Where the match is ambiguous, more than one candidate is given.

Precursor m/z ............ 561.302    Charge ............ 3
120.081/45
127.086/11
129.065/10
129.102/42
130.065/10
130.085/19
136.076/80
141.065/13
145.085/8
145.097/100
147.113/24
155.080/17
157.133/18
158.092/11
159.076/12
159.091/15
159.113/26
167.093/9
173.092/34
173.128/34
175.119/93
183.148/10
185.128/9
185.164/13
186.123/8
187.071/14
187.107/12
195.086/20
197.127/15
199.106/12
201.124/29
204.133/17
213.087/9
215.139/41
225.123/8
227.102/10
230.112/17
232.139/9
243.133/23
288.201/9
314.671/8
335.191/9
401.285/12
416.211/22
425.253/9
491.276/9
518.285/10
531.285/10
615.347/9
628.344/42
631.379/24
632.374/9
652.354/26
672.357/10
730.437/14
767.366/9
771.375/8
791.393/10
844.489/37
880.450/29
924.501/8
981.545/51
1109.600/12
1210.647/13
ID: TAGEITQHNVTELLR
ID confidence: 99%
Alternative assignments: none
PTMs: none; Theoretical neutral mass: 1680.8795 Da; Matched intensity: 34%; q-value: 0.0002; Protein: Dynein axonemal assembly factor 3 (DNAAF3, Q8N9W5); Species: Homo sapiens; Measured neutral mass: 1680.884 Da; Order not shown by the fragments: T1-A2, E4-I5, T11-E12
Ion assignments: a2 (145.10), b2-H2O (155.08), y1-NH3 (158.09), b2 (173.09), y1 (175.12), b3 (230.11), y2 (288.20), y3 (401.29), y8^2 (491.28), y5 (631.38), y6 (730.44), y7 (844.49), y8 (981.55), y9 (1109.60), y10 (1210.65)

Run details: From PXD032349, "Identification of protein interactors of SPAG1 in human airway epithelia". The sample was taken from Homo sapiens. Proteins were cut into peptides with trypsin. Fragment spectra were generated by HCD and measured on Q Exactive HF.